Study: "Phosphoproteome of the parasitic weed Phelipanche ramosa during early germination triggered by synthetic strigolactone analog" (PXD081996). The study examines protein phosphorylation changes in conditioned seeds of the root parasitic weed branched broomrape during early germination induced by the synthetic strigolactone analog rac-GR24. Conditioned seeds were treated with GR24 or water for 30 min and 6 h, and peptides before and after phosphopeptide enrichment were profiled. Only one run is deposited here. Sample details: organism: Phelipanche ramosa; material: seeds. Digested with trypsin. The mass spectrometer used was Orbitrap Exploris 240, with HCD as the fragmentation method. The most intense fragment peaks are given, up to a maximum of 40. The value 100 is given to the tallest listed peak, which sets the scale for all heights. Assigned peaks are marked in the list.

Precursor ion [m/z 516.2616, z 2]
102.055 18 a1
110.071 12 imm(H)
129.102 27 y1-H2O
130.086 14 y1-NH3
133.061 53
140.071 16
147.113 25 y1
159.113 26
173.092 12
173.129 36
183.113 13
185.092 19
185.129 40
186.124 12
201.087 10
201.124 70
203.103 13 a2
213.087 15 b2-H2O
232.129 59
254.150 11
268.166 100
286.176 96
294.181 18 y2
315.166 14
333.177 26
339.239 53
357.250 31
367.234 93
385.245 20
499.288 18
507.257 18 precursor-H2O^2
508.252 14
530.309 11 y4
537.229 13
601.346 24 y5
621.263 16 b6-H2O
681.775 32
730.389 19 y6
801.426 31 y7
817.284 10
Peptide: ETAEAHVFK
Confidence: 99%
Modifications: none
Chemical formula: C46H70N12O15
Monoisotopic mass: 1030.5084 Da
Error: +0.3 ppm
Matched intensity: 23%
Residues the ladder does not order: E1-T2, H6-V7